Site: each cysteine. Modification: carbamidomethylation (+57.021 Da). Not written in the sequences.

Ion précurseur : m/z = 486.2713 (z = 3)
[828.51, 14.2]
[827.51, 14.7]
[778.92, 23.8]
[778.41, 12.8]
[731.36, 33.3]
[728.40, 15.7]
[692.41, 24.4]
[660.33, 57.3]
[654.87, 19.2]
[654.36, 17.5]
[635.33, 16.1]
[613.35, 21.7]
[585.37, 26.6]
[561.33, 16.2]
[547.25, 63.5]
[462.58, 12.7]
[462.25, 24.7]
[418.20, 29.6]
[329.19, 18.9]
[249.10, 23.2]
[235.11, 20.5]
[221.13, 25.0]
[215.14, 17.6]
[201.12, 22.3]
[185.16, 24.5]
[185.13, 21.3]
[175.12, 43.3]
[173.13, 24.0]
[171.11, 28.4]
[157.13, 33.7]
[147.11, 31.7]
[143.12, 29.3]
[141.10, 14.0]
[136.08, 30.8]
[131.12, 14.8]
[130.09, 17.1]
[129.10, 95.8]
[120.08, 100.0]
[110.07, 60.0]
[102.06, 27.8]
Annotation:
- Imm-E, 102.06
- y1, 175.12
- y3, 418.20
- y4, 547.25
- b5, 613.35
- y5, 660.33
- y6, 731.36
ID: IKELEIALENER
Certainty: very high, 99%
PTMs: none | Chemical formula: C63H109N17O22 | Calculated monoisotopic mass: 1455.7933 Da | Share of listed intensity explained: 24% | Precursor neutral mass: 1455.792 Da

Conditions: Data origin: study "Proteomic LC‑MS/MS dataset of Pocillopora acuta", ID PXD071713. Species: Pocillopora acuta. Experimental condition: material: whole larvae (pool of 10); time: planula larva. Digestion: trypsin. Fragmentation was carried out by HCD, with Q Exactive HF as the instrument.